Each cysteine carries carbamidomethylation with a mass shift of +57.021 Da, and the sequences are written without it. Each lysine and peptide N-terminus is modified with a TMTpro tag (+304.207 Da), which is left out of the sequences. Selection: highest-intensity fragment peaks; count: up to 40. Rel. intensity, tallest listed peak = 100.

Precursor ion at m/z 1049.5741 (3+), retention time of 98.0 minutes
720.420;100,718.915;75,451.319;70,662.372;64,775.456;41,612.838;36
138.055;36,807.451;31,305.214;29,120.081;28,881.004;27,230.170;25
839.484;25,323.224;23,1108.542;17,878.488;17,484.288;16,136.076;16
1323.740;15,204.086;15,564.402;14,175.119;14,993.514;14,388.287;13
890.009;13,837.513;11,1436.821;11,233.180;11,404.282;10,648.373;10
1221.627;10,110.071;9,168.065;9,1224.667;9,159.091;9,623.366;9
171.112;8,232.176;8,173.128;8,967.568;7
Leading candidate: DKDQEVLLQTFLDDASPGDK
Conf.: confident, 99%
Elemental formula: C120[13C]21H227N27[15N]6O46; Error: +1.3 ppm; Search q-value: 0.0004; From protein: Apolipoprotein B-100 (APOB, P04114); Protein positions: 538-557; Protein's organism: Homo sapiens; Precursor neutral mass: 3145.700 Da; Order not shown by the fragments: D1-D3, Q4-E5, G18-D19
Matched peaks:
720.420;100 (y4),718.915;75 (b7^2+),451.319;70 (y1),662.372;64 (b6^2+),775.456;41 (b8^2+),612.838;36 (b5^2+)
138.055;36 (?),807.451;31 (y5),305.214;29 (tag ion),120.081;28 (F immonium),881.004;27 (b10-18^2+),230.170;25 (?)
839.484;25 (b9^2+),323.224;23 (?),1108.542;17 (y8),878.488;17 (y6),484.288;16 (b3^2+),136.076;16 (?)
1323.740;15 (b6),204.086;15 (?),564.402;14 (?),175.119;14 (?),993.514;14 (y7),388.287;13 (?)
890.009;13 (b10^2+),837.513;11 (?),1436.821;11 (b7),233.180;11 (?),404.282;10 (?),648.373;10 (?)
1221.627;10 (y9),110.071;9 (?),168.065;9 (?),1224.667;9 (b5),159.091;9 (?),623.366;9 (y3)
171.112;8 (?),232.176;8 (?),173.128;8 (?),967.568;7 (b3)

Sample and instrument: This sample is of Homo sapiens origin. Protease used: trypsin. The peptide ions were fragmented by HCD; the mass spectrometer was Orbitrap Exploris 480.